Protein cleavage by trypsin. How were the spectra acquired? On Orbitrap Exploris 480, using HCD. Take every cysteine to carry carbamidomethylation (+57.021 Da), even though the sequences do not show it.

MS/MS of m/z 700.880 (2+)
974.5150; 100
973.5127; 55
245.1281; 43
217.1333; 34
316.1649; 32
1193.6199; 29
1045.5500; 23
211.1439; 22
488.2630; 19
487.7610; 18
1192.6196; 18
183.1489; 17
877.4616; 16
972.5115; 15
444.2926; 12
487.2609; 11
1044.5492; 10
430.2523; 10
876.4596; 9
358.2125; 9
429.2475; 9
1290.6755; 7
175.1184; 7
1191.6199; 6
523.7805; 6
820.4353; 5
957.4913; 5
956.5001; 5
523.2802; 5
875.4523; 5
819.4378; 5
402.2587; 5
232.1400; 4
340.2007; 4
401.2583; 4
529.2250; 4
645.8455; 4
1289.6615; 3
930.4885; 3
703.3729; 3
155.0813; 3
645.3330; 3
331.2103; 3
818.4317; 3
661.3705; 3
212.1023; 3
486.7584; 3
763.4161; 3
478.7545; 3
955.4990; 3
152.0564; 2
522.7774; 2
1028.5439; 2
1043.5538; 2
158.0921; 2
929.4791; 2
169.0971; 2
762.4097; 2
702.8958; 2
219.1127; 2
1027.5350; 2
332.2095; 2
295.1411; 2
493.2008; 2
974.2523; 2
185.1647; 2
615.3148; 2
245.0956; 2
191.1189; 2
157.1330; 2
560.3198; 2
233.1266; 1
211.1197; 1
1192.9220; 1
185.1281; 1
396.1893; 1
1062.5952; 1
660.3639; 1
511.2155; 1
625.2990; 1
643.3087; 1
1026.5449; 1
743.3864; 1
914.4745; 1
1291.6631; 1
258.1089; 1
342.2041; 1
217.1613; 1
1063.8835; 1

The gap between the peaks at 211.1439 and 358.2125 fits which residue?
The two peaks differ by 147.0686; this matches phenylalanine (F), residue mass 147.0684.

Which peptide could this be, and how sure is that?
IPFAPGGTTDIVGR
Probability: 0.99

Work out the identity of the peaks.
175.12 y1
232.14 y2
331.21 y3
444.29 y4
660.36 y6
818.43 y8
875.45 y9
972.51 y10
486.76 y10^2
1043.55 y11
211.14 b2
358.21 b3
429.25 b4
158.09 y1-NH3
340.20 b3-H2O
183.15 a2

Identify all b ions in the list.
b2, b3 and b4.

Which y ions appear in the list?
y1, y2, y3, y4, y6, y8, y9, y10 and y11.

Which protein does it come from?
Extra-cytoplasmic Solute Receptor protein (bug, Q1LR19), residues 37 to 50.

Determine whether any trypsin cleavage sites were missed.
It has none.